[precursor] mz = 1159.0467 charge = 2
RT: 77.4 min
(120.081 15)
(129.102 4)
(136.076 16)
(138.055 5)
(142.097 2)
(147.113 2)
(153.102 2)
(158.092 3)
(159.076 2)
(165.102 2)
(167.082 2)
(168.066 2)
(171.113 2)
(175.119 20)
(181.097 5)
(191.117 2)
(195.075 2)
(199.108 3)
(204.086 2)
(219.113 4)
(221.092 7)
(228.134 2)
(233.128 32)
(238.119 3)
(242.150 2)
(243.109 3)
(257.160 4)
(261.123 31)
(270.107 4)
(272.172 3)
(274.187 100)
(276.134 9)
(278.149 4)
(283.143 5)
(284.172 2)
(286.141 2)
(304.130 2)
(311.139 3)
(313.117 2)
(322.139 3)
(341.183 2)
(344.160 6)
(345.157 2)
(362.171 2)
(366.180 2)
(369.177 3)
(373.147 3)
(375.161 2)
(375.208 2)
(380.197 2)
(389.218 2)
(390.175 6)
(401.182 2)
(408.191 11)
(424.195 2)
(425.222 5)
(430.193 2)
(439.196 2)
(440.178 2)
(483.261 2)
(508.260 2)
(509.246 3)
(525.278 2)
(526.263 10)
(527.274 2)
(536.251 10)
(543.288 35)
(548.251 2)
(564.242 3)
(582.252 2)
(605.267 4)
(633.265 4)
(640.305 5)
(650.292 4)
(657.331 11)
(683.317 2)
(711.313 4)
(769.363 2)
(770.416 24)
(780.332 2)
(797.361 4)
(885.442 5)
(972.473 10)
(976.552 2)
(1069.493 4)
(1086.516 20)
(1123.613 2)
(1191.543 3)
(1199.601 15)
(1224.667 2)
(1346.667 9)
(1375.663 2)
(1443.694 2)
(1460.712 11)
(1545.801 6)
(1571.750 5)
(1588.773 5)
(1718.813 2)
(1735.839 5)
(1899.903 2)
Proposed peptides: {"YGTPYFQNFINSDLNPGDVR": 0.99}
Modifications: none | Calculated mass: 2316.0811 Da | Error: -1.0 ppm | Explained intensity: 82% | Bonds covered: 16 of 19 | Source protein: Anaerobic ribonucleoside-triphosphate reductase (nrdD, Q73N25) | Position in protein: 390-409 | Protein's organism: Treponema denticola | Neutral mass: 2316.079 Da | Stretches of unproven order: Y1-G2, P4-Y5, P16-G17
Labelled peaks: imm. F at 120.081; imm. Y at 136.076; y1-NH3 at 158.092; internal-GT at 159.076; internal-TP-CO at 171.113; y1 at 175.119; internal-TP-H2O at 181.097; internal-TP at 199.108; b2 at 221.092; internal-IN at 228.134; internal-PY-CO at 233.128; internal-QN at 243.109; y2-NH3 at 257.160; internal-PY at 261.123; internal-PGD at 270.107; y2 at 274.187; internal-FQ at 276.134; internal-YF-CO at 283.143; b3-H2O at 304.130; internal-YF at 311.139; b3 at 322.139; internal-TPY-H2O at 344.160; internal-TPY at 362.171; internal-PGDV at 369.177; y3 at 389.218; internal-FQN at 390.175; b4-H2O at 401.182; internal-PYF at 408.191; internal-INSD at 430.193; internal-YFQ at 439.196; y5-H2O at 525.278; y5-NH3 at 526.263; internal-PYFQ at 536.251; y5 at 543.288; b5-H2O at 564.242; b5 at 582.252; y6-NH3 at 640.305; internal-PYFQN at 650.292; y6 at 657.331; b6-H2O at 711.313; y7 at 770.416; internal-PYFQNF at 797.361; y8 at 885.442; y9 at 972.473; y10-NH3 at 1069.493; y10 at 1086.516; y11 at 1199.601; y12 at 1346.667; y13-NH3 at 1443.694; y13 at 1460.712; y14-NH3 at 1571.750; y14 at 1588.773; y15-NH3 at 1718.813; y15 at 1735.839

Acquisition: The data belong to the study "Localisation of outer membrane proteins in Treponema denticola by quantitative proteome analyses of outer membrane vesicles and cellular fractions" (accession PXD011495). The sample is from Treponema denticola ATCC 35405. Conditions of this sample: strain: ATCC 35405. The proteins underwent trypsin digestion. Measurements were performed with Q Exactive as the instrument.